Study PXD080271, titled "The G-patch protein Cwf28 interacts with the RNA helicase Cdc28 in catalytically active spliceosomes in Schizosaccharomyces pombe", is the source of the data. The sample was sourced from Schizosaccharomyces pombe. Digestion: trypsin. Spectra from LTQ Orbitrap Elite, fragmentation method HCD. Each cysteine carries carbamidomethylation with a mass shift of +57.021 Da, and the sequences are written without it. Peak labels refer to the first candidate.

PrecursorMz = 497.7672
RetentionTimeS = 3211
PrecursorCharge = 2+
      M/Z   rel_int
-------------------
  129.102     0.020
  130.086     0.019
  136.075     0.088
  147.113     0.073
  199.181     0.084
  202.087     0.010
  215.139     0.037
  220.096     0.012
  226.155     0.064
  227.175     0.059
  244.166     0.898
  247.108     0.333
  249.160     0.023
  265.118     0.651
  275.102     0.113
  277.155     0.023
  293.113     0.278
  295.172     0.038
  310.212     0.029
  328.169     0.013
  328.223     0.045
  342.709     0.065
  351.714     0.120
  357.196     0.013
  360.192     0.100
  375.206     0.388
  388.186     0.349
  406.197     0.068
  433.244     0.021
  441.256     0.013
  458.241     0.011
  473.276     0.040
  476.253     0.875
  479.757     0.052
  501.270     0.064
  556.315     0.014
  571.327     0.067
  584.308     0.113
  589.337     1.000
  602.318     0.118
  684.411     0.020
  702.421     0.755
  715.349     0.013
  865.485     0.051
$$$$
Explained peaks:
y1+ +K 147.11
y2+ +P 244.17
y3+ +M 375.21
y4+ +T 476.25
y5+ +L 589.34
y5++ 295.17
y6+ +L 702.42
y6++ 351.71
y7+ +Y 865.49
y7++ 433.24
b2+ +EY 293.11
b3+ +L 406.20
y1-H2O+ 129.10
y1-NH3+ 130.09
y2-H2O+ 226.16
y3-H2O+ 357.20
y4-H2O+ 458.24
y5-H2O+ 571.33
y6-H2O+ 684.41
y6-H2O++ 342.71
b2-H2O+ 275.10
b3-H2O+ 388.19
b4-H2O+ 501.27
b5-H2O+ 602.32
a2+ 265.12
LL-CO internal 199.18
LT internal 215.14
LL internal 227.18
YL-CO internal 249.16
YL internal 277.16
LLT-H2O internal 310.21
LLT internal 328.22
Imm-Y 136.08
Candidate peptides:
  EYLLTMPK [confident]
PTMs: none
Chemical formula: C46H75N9O13S
Precursor mass error: -0.7 ppm
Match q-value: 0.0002
Protein's organism: Schizosaccharomyces pombe
Precursor neutral mass: 993.520 Da